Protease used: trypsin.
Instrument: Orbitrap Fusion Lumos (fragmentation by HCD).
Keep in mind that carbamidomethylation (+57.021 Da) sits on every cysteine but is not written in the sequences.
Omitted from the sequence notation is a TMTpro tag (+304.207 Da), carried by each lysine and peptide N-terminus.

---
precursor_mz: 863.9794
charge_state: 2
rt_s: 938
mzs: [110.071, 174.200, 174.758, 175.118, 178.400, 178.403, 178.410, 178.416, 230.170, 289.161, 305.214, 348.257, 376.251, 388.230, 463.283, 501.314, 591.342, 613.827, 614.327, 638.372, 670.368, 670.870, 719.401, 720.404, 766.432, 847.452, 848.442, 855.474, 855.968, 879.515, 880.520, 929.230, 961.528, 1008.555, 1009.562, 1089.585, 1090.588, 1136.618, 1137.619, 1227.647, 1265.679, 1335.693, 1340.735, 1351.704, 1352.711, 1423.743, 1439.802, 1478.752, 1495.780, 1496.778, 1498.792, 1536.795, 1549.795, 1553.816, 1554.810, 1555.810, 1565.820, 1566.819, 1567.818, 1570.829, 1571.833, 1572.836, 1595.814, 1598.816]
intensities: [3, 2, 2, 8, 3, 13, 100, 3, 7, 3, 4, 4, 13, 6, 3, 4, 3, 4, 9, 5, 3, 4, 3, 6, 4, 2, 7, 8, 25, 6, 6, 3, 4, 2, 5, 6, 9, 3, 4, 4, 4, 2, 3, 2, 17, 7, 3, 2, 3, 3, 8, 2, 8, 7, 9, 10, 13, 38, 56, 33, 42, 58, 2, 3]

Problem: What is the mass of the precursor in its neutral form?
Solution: 1725.944 Da. Working: subtract the proton mass 1.00728 from the m/z, then multiply by 2.

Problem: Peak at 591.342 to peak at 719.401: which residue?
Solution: The observed gap, 128.059, agrees with the residue mass of glutamine (Q), 128.059.

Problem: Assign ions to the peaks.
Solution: y(1)+ +R 175.12, y(2)+ +N 289.16, y(3)+ +V 388.23, y(4)+ +I 501.31, y(5)+ +H 638.37, y(6)+ +Q 766.43, y(7)+ +I 879.52, y(8)+ +E 1008.56, y(9)+ +Q 1136.62, y(11)+ +SQ 1351.70, b(1)+ +A 376.25, b(2)+ +S 463.28, b(3)+ +Q 591.34, b(4)+ +Q 719.40, b(5)+ +E 848.44, b(6)+ +I 961.53, b(7)+ +Q 1089.59, b(8)++ +H 613.83, b(9)++ +I 670.37, a(1)+ 348.26, precursor-NH3++ 855.47, immonium H 110.07, tag ion 305.21, b(9)++ iso1 670.87, y(7)+ iso1 880.52

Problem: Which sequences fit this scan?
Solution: ASQQEIQHIVNR, probability 99%

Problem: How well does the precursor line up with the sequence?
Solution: -0.2 ppm, based on a calculated m/z of 863.9796.